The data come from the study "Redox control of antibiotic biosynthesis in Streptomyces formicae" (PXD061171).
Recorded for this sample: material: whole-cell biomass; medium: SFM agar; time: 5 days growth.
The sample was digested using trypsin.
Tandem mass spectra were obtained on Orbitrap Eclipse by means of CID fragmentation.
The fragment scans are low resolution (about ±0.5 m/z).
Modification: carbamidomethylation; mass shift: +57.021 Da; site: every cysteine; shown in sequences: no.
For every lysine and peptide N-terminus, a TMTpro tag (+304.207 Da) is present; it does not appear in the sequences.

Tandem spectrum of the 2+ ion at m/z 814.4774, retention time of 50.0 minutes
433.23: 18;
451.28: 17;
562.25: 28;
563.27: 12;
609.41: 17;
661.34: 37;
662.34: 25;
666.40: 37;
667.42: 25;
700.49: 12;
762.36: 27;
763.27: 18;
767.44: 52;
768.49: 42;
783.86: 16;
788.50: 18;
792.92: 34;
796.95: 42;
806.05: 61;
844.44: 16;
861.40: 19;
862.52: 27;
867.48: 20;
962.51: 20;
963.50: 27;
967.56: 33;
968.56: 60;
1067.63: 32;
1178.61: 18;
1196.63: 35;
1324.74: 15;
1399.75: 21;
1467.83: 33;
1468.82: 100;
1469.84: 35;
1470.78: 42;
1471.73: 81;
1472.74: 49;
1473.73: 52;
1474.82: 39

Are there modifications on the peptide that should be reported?
No modification to report.

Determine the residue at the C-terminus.
Residue: lysine (K).

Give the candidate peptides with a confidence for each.
QEVTVTGGTK
How sure: very strong, 99%

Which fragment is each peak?
767.44 -> y5 | 666.40 -> y4 | 661.34 -> b3 | 967.56 -> y7 | 562.25 -> b2 | 762.36 -> b4 | 962.51 -> b6 | 861.40 -> b5 | 1178.61 -> y9-NH3 | 433.23 -> b1 | 609.41 -> y3 | 451.28 -> y1 | 844.44 -> b5-NH3 | 563.27 -> b2 isotope